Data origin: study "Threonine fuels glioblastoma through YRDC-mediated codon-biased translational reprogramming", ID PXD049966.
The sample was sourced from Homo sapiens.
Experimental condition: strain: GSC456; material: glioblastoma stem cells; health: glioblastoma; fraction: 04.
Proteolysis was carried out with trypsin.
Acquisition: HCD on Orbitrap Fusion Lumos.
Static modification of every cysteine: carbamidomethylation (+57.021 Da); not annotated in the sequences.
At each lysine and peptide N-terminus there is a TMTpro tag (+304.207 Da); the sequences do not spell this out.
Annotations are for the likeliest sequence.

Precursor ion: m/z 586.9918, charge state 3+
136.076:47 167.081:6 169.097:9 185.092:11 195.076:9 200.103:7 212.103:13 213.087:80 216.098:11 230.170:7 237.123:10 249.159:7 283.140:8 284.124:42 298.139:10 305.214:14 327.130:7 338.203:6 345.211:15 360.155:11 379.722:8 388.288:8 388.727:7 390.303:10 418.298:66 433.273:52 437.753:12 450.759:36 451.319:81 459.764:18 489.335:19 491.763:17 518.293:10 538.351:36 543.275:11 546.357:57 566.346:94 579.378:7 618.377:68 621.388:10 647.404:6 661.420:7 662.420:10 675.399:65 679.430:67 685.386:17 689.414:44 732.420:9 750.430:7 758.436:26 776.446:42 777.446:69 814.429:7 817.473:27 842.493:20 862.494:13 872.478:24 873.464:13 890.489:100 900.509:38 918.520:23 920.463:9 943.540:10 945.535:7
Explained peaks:
m/z 305.214: whole tag
m/z 390.303: a1
m/z 418.298: b1
m/z 451.319: y1
m/z 459.764: y6-64(2+)
m/z 491.763: y6(2+)
m/z 538.351: y2
m/z 621.388: y3-64
m/z 662.420: b3
m/z 685.386: y3
m/z 750.430: y4-64
m/z 777.446: b4
m/z 814.429: y4
m/z 918.520: y6-64
m/z 945.535: b6
Rank 1: IPFDPAEM[Oxidation]SK
Reliability: secure
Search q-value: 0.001; Protein: Antiviral innate immune response receptor RIG-I (RIGI, O95786); Measured neutral mass: 1757.954 Da; Stretches of unproven order: P2-F3, P5-A6